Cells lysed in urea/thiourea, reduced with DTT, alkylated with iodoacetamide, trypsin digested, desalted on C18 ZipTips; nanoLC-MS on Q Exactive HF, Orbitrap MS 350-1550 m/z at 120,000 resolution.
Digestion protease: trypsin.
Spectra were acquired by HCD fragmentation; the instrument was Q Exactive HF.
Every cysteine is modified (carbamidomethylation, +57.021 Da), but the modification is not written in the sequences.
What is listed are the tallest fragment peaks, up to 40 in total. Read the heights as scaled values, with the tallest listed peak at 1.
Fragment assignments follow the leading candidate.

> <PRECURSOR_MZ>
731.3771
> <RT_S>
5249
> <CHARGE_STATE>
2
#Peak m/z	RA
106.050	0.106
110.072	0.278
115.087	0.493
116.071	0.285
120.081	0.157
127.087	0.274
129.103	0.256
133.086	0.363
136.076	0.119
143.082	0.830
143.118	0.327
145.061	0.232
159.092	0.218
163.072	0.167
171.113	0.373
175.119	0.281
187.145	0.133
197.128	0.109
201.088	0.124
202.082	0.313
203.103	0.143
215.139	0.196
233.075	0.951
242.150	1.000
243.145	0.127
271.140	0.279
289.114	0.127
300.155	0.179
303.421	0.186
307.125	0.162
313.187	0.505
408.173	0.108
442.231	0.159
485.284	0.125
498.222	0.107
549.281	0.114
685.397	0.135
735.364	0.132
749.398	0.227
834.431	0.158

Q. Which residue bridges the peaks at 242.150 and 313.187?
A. Spacing 71.037 -> alanine (A), residue mass 71.037.

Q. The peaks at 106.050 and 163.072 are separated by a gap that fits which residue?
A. The difference is 57.022, which corresponds to glycine (G), residue mass 57.021.

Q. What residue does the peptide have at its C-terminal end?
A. S (serine).

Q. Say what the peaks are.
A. 106.050 (y1), 163.072 (y2), 307.125 (y4), 408.173 (y5), 143.082 (b1), 242.150 (b2), 313.187 (b3), 442.231 (b4), 145.061 (y2-18), 202.082 (y3-18), 289.114 (y4-18), 115.087 (a1), 300.155 (int VAE)

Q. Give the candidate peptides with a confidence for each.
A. [Carbamyl]-VVAEGTLDLLTSGGS
Confidence: fairly high, 90%

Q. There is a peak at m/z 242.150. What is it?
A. What appears at m/z 242.150 is b2, namely the first 2 residues (VV), charge 1+.

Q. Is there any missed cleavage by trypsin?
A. No missed cleavages.